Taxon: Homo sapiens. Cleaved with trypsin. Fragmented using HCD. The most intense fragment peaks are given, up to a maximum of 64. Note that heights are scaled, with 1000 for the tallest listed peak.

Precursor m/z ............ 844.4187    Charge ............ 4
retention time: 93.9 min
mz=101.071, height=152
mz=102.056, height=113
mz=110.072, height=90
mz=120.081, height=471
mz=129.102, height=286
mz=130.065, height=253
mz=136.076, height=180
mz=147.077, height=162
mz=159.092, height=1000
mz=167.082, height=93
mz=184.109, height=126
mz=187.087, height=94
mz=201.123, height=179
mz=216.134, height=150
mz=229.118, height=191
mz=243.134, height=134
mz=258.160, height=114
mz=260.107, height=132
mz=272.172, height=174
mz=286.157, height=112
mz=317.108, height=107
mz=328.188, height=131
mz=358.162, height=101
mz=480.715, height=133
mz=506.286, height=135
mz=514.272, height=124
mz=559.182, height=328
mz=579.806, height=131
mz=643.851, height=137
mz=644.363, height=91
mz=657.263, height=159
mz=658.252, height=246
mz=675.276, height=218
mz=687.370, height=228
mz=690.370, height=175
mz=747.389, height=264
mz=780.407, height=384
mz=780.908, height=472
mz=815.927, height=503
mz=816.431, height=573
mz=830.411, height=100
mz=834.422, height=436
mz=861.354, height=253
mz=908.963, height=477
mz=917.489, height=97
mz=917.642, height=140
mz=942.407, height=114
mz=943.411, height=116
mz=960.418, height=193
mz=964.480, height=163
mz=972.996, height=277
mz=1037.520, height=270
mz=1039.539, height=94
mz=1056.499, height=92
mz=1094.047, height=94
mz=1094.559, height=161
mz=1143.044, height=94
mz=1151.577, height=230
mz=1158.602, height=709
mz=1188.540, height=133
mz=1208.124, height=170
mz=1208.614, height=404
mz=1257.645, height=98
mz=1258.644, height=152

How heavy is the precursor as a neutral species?
3373.646 Da; that is (m/z − 1.00728) times 4.

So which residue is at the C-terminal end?
Arginine (R)

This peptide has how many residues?
Number of residues: 29.

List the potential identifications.
QMSNDVWVLDLEQWAWSKPNISGPSPHPR, secure

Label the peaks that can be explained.
a(1) 101.071, immonium E 102.056, immonium H 110.072, immonium W 159.092, int IS 201.123, int SK 216.134, int LD 229.118, int LE 243.134, int VW-CO 258.160, b(2) 260.107, y(2) 272.172, int VW 286.157, int SND 317.108, int VLD 328.188, int DLE 358.162, y(4) 506.286, b(5)-NH3 559.182, y(11)++ 579.806, y(12)++ 643.851, b(6)-H2O 657.263, b(6)-NH3 658.252, b(6) 675.276, y(13)++ 687.370, y(6) 690.370, y(7) 747.389, y(14)++ 780.407, y(14)++ iso1 780.908, y(15)++ 815.927, y(15)++ iso1 816.431, y(8) 834.422, b(7) 861.354, y(16)++ 908.963, b(8)-H2O 942.407, b(8)-NH3 943.411, b(8) 960.418, y(17)-NH3++ 964.480, y(17)++ 972.996, y(18)++ 1037.520, b(9)-NH3 1056.499, y(19)++ 1094.047, y(20)-NH3++ 1143.044, y(20)++ 1151.577, y(11) 1158.602, b(10) 1188.540, y(21)++ 1208.124, y(22)++ 1257.645